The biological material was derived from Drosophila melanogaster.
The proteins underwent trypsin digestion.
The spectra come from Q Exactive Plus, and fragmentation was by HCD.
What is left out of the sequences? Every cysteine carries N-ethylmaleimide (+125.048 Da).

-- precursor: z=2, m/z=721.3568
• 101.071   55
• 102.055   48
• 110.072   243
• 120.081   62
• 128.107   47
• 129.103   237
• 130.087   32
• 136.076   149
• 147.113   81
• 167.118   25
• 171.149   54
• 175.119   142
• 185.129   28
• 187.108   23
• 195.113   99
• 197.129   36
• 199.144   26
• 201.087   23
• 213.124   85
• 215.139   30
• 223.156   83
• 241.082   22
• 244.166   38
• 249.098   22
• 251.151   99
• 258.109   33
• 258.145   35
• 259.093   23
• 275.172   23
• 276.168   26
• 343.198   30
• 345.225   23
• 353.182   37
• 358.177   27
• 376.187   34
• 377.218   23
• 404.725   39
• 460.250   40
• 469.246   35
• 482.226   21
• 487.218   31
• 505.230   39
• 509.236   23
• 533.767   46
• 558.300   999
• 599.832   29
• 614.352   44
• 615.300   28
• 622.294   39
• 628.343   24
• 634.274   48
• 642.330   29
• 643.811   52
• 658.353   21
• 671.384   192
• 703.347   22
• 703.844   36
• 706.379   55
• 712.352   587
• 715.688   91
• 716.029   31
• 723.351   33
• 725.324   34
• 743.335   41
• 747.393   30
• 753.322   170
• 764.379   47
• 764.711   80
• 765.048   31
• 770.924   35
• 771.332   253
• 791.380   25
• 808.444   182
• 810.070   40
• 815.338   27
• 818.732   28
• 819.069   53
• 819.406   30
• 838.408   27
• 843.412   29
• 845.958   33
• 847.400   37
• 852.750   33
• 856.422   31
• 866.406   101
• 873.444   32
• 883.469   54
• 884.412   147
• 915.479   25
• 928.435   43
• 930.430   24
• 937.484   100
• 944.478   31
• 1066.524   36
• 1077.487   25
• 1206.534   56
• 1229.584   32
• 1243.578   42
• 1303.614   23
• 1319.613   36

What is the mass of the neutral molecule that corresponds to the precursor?
1440.699 Da, the result of (m/z minus 1.00728) times 2.

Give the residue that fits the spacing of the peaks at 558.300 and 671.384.
With a residue mass of 113.084, leucine or isoleucine (L/I) matches the gap of 113.084.

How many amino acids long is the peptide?
It has 12 residues.

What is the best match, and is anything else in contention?
[+42.0106]-LGYEEHIPGQTR
Estimated confidence: 85%
Next best: anything else - 15%

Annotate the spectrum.
- 101.071: Q immonium
- 102.055: E immonium
- 110.072: H immonium
- 128.107: a1
- 136.076: Y immonium
- 175.119: y1
- 185.129: a2
- 195.113: b2-H2O
- 213.124: b2
- 223.156: int. HI-CO
- 241.082: int. EE-H2O
- 251.151: int. HI
- 259.093: int. EE
- 276.168: y2
- 358.177: b3-H2O
- 376.187: b3
- 404.725: y7^2
- 469.246: y8^2
- 487.218: b4-H2O
- 505.230: b4
- 509.236: int. EEHI
- 533.767: y9^2
- 558.300: y5
- 615.300: y10^2
- 634.274: b5
- 643.811: y11^2
- 671.384: y6
- 712.352: parent-H2O^2
- 743.335: a6
- 753.322: b6-H2O
- 771.332: b6
- 808.444: y7
- 856.422: a7
- 866.406: b7-H2O
- 884.412: b7
- 937.484: y8
- 1066.524: y9
- 1229.584: y10

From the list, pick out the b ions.
b2, b3, b4, b5, b6 and b7.

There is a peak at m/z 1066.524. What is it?
What appears at m/z 1066.524 is y9, namely the last 9 residues (EEHIPGQTR), charge 1+.